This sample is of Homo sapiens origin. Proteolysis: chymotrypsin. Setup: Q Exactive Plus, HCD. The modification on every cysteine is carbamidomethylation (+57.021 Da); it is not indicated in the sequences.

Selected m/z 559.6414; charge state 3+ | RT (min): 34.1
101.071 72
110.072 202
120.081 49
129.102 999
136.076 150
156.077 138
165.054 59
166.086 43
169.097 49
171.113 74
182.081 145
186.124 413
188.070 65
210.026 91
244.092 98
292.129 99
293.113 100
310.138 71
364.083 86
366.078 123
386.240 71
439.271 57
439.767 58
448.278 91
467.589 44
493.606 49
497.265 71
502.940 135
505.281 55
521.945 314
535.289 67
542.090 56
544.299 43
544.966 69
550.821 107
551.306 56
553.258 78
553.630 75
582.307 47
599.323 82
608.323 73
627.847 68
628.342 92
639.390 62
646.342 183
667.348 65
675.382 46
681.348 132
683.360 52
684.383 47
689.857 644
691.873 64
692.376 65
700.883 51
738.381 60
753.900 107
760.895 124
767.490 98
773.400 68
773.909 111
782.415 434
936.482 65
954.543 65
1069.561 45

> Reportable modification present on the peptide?
Negative.

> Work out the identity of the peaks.
m/z 101.071: imm. Q
m/z 136.076: imm. Y
m/z 171.113: b2
m/z 182.081: y1
m/z 292.129: y2-H2O
m/z 293.113: y2-NH3
m/z 310.138: y2
m/z 386.240: b4
m/z 497.265: b6-NH3
m/z 502.940: y13+++
m/z 521.945: y14+++
m/z 553.258: y4
m/z 553.630: p-H2O+++
m/z 582.307: y9++
m/z 628.342: b7
m/z 646.342: y11++
m/z 675.382: b13-H2O++
m/z 681.348: y12-NH3++
m/z 684.383: b13++
m/z 689.857: y12++
m/z 753.900: y13++
m/z 773.400: y14-H2O++
m/z 773.909: y14-NH3++
m/z 782.415: y14++
m/z 936.482: y7

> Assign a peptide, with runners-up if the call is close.
IGKSGANINRIKDQY (confident)